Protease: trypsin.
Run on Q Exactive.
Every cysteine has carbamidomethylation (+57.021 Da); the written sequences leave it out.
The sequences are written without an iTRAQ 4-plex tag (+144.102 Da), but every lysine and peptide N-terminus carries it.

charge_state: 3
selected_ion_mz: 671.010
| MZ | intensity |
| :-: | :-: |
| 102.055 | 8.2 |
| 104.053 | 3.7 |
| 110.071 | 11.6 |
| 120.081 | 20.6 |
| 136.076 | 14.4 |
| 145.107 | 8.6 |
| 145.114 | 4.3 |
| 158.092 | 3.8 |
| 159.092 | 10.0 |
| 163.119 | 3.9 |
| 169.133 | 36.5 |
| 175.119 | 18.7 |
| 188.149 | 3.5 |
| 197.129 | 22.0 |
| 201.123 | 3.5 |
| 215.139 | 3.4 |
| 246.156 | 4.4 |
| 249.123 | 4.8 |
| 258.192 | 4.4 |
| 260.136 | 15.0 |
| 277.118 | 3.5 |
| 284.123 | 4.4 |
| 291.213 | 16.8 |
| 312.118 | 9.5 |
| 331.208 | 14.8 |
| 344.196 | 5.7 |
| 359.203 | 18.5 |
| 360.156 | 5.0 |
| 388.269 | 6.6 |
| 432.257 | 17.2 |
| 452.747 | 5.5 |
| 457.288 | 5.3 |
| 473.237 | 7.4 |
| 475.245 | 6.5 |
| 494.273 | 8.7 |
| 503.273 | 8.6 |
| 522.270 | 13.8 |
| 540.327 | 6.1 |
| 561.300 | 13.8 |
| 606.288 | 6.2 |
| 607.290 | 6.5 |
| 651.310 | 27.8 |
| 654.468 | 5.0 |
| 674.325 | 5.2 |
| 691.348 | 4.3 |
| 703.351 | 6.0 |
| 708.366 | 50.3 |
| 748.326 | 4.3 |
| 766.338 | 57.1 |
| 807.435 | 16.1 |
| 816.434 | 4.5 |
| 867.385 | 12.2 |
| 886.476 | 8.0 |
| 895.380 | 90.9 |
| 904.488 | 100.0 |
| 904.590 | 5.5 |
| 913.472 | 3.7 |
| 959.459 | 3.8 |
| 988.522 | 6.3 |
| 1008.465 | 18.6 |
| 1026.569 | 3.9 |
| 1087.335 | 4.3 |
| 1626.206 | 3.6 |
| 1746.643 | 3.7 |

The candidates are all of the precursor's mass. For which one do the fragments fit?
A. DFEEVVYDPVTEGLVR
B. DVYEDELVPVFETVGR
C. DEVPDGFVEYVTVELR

Option B: DVYEDELVPVFETVGR. Ion types: b and y; matched: 2 for A, 15 for B and 2 for C.

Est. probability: 99%
Identified fragments: 175.119: y1, 331.208: y3, 432.257: y4, 561.300: y5, 708.366: y6, 807.435: y7, 904.488: y8, 452.747: y8²⁺, 260.136: b1, 359.203: b2, 522.270: b3, 651.310: b4, 766.338: b5, 895.380: b6, 1008.465: b7, 158.092: y1-NH3, 886.476: y8-H2O, 748.326: b5-H2O, 494.273: a3, 867.385: a6, 169.133: internal VP-CO, 197.129: internal VP, 201.123: internal TV, 249.123: internal FE-CO, 277.118: internal FE, 344.196: internal PVF, 473.237: internal PVFE, 102.055: Imm-E, 120.081: Imm-F, 136.076: Imm-Y